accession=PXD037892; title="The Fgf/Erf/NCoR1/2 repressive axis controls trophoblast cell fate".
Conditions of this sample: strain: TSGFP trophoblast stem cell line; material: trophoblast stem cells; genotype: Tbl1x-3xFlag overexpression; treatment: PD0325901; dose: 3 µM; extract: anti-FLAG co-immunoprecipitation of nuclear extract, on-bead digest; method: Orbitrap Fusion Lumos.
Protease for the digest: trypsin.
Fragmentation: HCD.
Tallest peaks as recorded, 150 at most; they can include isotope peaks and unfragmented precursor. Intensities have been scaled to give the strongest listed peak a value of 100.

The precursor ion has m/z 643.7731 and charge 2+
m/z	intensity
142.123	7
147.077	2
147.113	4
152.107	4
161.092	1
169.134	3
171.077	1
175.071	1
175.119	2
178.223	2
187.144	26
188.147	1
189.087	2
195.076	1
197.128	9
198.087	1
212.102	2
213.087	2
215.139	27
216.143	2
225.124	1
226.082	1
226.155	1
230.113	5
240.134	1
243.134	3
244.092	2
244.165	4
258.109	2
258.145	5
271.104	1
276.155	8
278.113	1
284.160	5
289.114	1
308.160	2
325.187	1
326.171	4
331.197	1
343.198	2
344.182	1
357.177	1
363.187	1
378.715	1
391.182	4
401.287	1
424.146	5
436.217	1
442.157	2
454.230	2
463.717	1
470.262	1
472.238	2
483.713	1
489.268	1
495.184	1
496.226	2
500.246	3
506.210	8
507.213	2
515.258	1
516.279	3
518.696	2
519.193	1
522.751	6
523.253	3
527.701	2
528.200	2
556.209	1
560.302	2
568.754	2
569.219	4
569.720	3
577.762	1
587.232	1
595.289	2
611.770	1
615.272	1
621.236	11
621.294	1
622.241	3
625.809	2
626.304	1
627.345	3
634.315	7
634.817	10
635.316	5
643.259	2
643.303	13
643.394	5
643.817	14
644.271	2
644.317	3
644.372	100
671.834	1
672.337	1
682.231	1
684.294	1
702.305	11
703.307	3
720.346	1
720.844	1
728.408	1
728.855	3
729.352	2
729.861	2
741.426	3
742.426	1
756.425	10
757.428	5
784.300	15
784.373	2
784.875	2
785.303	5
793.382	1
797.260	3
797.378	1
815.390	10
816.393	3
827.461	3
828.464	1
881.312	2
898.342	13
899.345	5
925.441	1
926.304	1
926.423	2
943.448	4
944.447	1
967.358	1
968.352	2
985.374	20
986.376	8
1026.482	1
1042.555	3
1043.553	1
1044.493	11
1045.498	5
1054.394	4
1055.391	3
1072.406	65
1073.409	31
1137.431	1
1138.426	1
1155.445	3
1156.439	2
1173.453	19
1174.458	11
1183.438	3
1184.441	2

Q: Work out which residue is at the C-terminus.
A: Lysine, K.

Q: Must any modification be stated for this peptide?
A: Nope.

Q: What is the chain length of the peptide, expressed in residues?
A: The peptide is 11 residues long.

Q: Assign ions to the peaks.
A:
y(1) +K: 147.113
y(2) +E: 276.155
y(3) +D: 391.182
y(4) +D: 506.210
y(5) +D: 621.236
y(6) +Y: 784.300
y(7) +N: 898.342
y(8) +S: 985.374
y(9) +S: 1072.406
y(10) +T: 1173.453
y(10)(2+): 587.232
b(2) +LT: 215.139
y(2)-18: 258.145
y(7)-17: 881.312
y(8)-18: 967.358
y(8)-17: 968.352
y(9)-18: 1054.394
y(9)-18(2+): 527.701
y(10)-18: 1155.445
b(2)-18: 197.128
b(3)-18: 284.160
a(2): 187.144
int SS-28: 147.077
int TS-28: 161.092
int TS-18: 171.077
int SS: 175.071
int TS: 189.087
int SSN-18: 271.104
int NY: 278.113
int SSN: 289.114
a(2) M+1: 188.147
b(2) M+1: 216.143
y(4) M+1: 507.213
y(9)-18(2+) M+1: 528.200
y(5) M+1: 622.241
y(6) M+1: 785.303
y(7) M+1: 899.345
y(8) M+1: 986.376
y(9)-18 M+1: 1055.391
y(9) M+1: 1073.409
y(10)-18 M+1: 1156.439
y(10) M+1: 1174.458

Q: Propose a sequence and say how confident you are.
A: LTSSNYDDDEK - 99%

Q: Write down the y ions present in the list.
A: y1, y2, y3, y4, y5, y6, y7, y8, y9 and y10.